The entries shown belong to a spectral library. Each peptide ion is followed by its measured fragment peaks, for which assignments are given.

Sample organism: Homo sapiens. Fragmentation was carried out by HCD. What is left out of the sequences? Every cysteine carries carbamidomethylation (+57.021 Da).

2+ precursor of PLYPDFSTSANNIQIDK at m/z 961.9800
120.081:42 (Imm-F)
129.103:79 (y1-H2O)
130.086:59 (y1-NH3)
136.076:172 (Imm-Y)
147.113:63 (y1)
159.092:51
183.149:824 (a2)
185.092:42 (internal-PD-CO)
211.144:999 (b2)
213.087:213 (internal-PD)
226.118:45
233.128:43
244.129:44 (y2-H2O)
254.150:45
262.140:134 (y2)
360.156:83 (internal-PDF)
374.208:206 (b3)
375.222:124 (y3)
376.149:80 (internal-YPD)
412.219:83
486.258:103 (y4-NH3)
495.221:48
503.281:102 (y4)
540.283:57
586.288:49 (b5)
616.366:41 (y5)
730.412:83 (y6)
844.456:88 (y7)
856.908:48 (y15^2)
857.404:77 (y15^2 isotope)
915.489:95 (y8)
1002.532:135 (y9)
1003.514:70
1012.573:75
1047.475:50
1103.572:138 (y10)
1190.594:143 (y11)
1337.660:92 (y12)
1452.700:47 (y13)
1549.746:292 (y14)
Reliability: almost certain

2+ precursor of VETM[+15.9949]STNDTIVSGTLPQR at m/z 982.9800
129.102:98
136.076:168
147.113:69
175.119:240 (y1)
201.124:93 (a2)
229.117:126 (b2)
235.107:97
249.091:132 (internal-TM[+15.9949])
312.155:104 (b3-H2O)
330.167:107 (b3)
383.203:120 (y3-NH3)
400.229:999 (y3)
477.201:74 (b4)
513.314:320 (y4)
671.384:320 (y6)
712.347:90
758.415:930 (y7)
857.483:788 (y8)
951.442:67
959.434:150
965.469:89
966.457:76
970.567:300 (y9)
990.442:95
1054.516:96
1071.615:264 (y10)
1072.641:132
1090.478:79 (b10-H2O)
1136.516:76
1186.641:260 (y11)
1189.471:80
1251.616:143
1280.587:203
1283.638:64
1300.685:351 (y12)
1337.622:473
1358.727:289
1401.731:221 (y13)
1471.734:64 (y14-NH3)
1488.768:303 (y14)
Reliability: almost certain